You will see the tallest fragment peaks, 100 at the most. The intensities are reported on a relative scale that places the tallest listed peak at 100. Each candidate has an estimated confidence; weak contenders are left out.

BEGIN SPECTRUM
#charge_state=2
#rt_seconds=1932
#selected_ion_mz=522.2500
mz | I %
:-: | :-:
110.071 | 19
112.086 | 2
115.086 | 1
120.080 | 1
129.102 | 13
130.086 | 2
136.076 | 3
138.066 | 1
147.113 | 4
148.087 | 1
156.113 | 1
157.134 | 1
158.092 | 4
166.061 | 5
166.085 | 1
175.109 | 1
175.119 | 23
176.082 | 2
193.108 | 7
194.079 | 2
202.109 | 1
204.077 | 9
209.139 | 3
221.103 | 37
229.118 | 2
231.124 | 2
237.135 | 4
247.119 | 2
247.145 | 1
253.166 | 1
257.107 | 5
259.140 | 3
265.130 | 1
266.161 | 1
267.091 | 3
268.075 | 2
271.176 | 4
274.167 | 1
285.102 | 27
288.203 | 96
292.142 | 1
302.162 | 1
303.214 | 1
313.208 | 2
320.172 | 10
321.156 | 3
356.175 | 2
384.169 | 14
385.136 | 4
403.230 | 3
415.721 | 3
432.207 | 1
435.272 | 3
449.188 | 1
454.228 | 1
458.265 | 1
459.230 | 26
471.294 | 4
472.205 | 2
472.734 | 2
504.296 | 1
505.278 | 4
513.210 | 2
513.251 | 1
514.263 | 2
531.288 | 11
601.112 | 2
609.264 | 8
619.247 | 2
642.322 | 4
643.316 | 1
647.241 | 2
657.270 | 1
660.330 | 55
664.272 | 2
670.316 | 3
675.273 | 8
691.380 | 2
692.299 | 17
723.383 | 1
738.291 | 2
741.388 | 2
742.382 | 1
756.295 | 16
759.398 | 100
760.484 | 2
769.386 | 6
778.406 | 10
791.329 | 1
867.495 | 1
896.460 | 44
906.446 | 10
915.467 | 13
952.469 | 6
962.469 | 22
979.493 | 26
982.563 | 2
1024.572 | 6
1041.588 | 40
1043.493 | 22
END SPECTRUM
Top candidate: M[Oxidation]HVEQDIR
ID confidence: 99%
Elemental formula: C42H70N14O15S; Calculated monoisotopic mass: 1042.4866 Da; Mass error: -1.1 ppm; Explained intensity: 63%; Backbone bonds with an ion: 7 of 7; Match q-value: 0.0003; Precursor neutral mass: 1042.485 Da
Interpreted peaks: 110.071 immonium H, 112.086 immonium R-NH3, 158.092 y1-NH3, 175.119 y1, 209.139 internal HV-CO, 221.103 b2-CH4SO, 229.118 internal VE, 237.135 internal HV, 257.107 b4(2+), 267.091 b2-H2O, 271.176 y2-NH3, 285.102 b2, 288.203 y2, 320.172 b3-CH4SO, 356.175 a3, 384.169 b3, 403.230 y3, 472.205 internal VEQD, 513.210 b4, 513.251 p-H2O(2+), 514.263 y4-NH3, 531.288 y4, 642.322 y5-H2O, 660.330 y5, 692.299 b6-CH4SO, 738.291 b6-H2O, 741.388 y6-H2O, 756.295 b6, 759.398 y6, 896.460 y7, 1043.493 p

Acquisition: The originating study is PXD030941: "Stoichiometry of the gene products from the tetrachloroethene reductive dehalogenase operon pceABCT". Proteins were cut into peptides with trypsin. MS/MS acquired on Orbitrap Exploris 480.